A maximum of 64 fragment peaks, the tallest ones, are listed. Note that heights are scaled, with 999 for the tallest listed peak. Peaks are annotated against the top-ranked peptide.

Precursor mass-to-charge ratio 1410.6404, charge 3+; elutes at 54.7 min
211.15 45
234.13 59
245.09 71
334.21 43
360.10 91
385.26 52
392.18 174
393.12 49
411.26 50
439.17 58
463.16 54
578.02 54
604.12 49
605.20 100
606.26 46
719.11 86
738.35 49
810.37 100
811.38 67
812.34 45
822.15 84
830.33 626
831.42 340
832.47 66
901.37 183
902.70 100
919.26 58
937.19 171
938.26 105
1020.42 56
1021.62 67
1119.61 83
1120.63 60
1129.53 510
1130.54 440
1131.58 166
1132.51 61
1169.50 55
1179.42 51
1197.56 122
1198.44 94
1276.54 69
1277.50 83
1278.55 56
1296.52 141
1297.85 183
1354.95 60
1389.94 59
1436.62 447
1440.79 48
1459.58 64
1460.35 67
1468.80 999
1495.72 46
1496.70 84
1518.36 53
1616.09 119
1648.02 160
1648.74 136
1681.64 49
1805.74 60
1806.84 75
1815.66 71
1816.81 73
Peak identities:
234.13: y2 +SK
392.18: y4 +SA
605.20: y6 +NV
830.33: y8 +PQ
901.37: y9 +A
1129.53: y11 +PM
1276.54: y12 +M[Oxidation]
1815.66: y17
902.70: y26(3+)
334.21: b3 +AFD
463.16: b4 +E
578.02: b5 +D
822.15: b7 +ED
937.19: b8 +D
1296.52: b11 +PYV
919.26: b8-18
1179.42: b10-18
1468.80: b27-18(2+)
393.12: y4 iso1
606.26: y6 iso1
831.42: y8 iso1
938.26: b8 iso1
1130.54: y11 iso1
1816.81: y17 iso1
First choice: AFDEDEDDPYVPMRPGVATPLVSSSDYM[Oxidation]PMAPQNVSASK
Assignment confidence: fairly confident
Runners-up: n/a
Mods: oxidation on M28 | Molecular formula: C182H277N45O65S3 | Theoretical neutral mass: 4228.8915 Da | Backbone bonds with an ion: 15 of 38 | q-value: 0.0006 | Protein: Insulin receptor substrate 4 (IRS4, O14654) | Protein positions: 691-729

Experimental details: Species in the dataset: Homo sapiens and Human coronavirus OC43. Experimental condition: strain: HEK293; material: cells. The protease used was trypsin. MS instrument: Orbitrap Fusion Lumos | fragmentation: HCD. Fragment tolerance: 0.5 m/z.